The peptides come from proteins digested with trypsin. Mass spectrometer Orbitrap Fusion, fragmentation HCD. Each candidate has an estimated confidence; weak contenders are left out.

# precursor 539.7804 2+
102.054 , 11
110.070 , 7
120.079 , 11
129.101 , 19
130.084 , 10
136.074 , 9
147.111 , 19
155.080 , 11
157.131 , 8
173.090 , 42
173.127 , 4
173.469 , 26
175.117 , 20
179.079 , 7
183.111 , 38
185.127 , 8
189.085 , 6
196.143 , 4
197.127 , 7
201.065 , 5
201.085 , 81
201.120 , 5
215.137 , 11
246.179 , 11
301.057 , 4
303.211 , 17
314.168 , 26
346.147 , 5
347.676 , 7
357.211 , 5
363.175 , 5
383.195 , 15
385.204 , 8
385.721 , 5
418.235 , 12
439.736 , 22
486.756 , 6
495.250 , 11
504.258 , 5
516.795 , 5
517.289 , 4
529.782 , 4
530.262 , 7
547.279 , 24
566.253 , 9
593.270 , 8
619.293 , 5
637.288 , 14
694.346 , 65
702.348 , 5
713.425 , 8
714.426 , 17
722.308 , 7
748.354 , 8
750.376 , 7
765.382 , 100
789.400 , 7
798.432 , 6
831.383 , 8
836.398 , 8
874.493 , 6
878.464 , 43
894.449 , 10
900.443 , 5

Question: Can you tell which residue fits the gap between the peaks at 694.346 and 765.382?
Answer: They sit 71.036 apart, and that matches alanine (A) (residue mass 71.037).

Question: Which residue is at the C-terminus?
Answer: Lysine [K].

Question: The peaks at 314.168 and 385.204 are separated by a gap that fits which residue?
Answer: The spacing of 71.036 matches alanine (A), whose residue mass is 71.037.

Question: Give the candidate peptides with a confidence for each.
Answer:
1. AEIAFEDRK 99%

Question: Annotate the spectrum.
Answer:
- 102.054: immonium E
- 120.079: immonium F
- 129.101: y1-H2O
- 130.084: y1-NH3
- 147.111: y1
- 157.131: internal IA-CO
- 173.090: a2
- 185.127: internal IA
- 201.085: b2
- 303.211: y2
- 314.168: b3
- 347.676: y5 2+
- 357.211: a4
- 383.195: y6 2+
- 385.204: b4
- 418.235: y3
- 439.736: y7 2+
- 495.250: y8-H2O 2+
- 504.258: y8 2+
- 547.279: y4
- 694.346: y5
- 748.354: y6-NH3
- 765.382: y6
- 878.464: y7

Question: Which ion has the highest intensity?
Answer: At m/z 765.382: y6, corresponding to the last 6 residues (AFEDRK), charge 1+.

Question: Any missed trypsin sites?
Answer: 1, after R8.

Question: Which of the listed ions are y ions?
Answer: y1, y2, y3, y4, y5, y6, y7 and y8.